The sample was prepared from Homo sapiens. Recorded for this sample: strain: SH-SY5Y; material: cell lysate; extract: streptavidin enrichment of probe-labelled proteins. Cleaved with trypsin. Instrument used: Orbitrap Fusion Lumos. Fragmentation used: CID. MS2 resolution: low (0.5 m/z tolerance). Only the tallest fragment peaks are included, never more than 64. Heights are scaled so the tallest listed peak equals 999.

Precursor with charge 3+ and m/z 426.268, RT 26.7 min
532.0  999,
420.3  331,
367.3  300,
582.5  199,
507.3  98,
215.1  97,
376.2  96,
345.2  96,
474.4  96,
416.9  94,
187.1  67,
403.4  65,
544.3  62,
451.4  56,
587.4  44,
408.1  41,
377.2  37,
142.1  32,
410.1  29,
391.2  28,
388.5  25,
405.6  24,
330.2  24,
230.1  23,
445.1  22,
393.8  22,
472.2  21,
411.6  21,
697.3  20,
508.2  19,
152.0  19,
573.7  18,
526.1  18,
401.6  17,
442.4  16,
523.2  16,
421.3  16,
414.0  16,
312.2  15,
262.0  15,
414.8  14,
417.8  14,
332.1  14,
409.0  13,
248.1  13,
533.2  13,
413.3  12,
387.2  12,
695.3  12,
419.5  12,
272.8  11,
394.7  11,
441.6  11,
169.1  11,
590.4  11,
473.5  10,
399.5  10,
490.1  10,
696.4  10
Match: LTDDVK(+229.16)K(+229.16) (prob. 99%)
Chemical formula: C51[13C]8H103N11[15N]2O17; Theoretical neutral mass: 1275.7804 Da; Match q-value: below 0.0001; Source protein: Splicing factor 3B subunit 2 (SF3B2, Q13435); Protein positions: 395-401; Species: Homo sapiens; Precursor neutral mass: 1275.782 Da
Peak assignments:
mz,ion
376.2,y1
367.3,y2++
416.9,y3++
474.4,y4++
532.0,y5++
582.5,y6++
215.1,b2
330.2,b3
445.1,b4
544.3,b5
451.4,b6++
187.1,a2
420.3,prec-H2O+++